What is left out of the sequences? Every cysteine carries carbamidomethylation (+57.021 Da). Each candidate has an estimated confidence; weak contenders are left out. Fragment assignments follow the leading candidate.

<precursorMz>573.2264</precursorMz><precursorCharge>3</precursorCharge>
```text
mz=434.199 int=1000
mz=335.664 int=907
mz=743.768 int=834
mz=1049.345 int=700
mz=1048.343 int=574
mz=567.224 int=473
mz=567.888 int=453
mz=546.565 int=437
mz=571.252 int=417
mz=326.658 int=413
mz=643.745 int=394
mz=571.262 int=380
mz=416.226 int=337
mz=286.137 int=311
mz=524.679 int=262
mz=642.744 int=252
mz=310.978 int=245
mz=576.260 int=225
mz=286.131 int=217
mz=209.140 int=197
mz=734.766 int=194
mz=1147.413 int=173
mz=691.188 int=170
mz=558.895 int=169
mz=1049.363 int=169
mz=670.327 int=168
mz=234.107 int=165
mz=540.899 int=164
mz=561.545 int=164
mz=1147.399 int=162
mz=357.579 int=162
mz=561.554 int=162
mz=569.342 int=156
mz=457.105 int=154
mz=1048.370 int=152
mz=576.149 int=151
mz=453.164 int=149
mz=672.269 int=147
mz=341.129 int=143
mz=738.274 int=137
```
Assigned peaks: 434.20 y4; 571.26 y5; 286.13 y5²⁺; 670.33 y6; 335.66 y6²⁺; 1048.34 b8; 524.68 b8²⁺; 1147.41 b9; 642.74 b10²⁺; 743.77 b12²⁺; 326.66 y6-H2O²⁺; 734.77 b12-H2O²⁺; 567.22 parent-H2O³⁺; 1049.35 b8 13C
Likeliest peptide: SRAEMY(+79.97)DDVHSDGR
Assignment confidence: 0.90
Alternatives: none in contention
Mods: phosphorylation on Y6
Chemical formula: C65H101N22O29PS
Theoretical neutral mass: 1716.6563 Da
Cleavages seen: 4 of 13
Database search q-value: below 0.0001
Protein: SURP and G-patch domain-containing protein 2 (SUGP2, Q8IX01)
Observed mass: 1716.657 Da
Order not fixed by the main ion series: S1-D8, S11-D12, G13-R14

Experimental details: Taxonomy: Homo sapiens. Digest: trypsin.